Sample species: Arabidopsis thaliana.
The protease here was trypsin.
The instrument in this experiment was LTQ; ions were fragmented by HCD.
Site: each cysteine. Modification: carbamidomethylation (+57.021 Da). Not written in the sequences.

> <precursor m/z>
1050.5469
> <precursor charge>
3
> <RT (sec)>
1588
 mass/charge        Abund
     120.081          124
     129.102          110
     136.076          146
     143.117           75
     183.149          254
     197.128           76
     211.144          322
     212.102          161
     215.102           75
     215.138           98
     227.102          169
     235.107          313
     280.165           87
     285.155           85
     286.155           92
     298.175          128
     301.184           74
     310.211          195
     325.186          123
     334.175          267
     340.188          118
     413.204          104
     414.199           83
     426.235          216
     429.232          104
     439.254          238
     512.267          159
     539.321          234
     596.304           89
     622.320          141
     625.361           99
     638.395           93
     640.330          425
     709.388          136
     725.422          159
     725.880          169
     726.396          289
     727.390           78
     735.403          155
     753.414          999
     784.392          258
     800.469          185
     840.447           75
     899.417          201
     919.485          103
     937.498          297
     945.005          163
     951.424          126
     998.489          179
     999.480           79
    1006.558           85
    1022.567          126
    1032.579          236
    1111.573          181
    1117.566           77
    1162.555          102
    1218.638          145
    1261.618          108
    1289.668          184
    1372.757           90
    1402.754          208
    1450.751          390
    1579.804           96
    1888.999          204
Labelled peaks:
ion	m/z
y7	784.392
y8 +D	899.417
y9 +V	998.489
y10 +L	1111.573
y13 +PEI	1450.751
y13²⁺	725.880
y14 +E	1579.804
y17 +PIV	1888.999
y17²⁺	945.005
b2 +YA	235.107
b3 +V	334.175
b10	1162.555
b11 +V	1261.618
y1-H2O	129.102
internal-NGL	285.155
internal-LVP	310.211
internal-PEI	340.188
internal-PIVE	439.254
Imm-Y	136.076
Plausible peptides: {"YAVICQE[+14.0157]NGLVPIVEPEILVDGSHDIQK": 0.35}
Observed mass: 3148.619 Da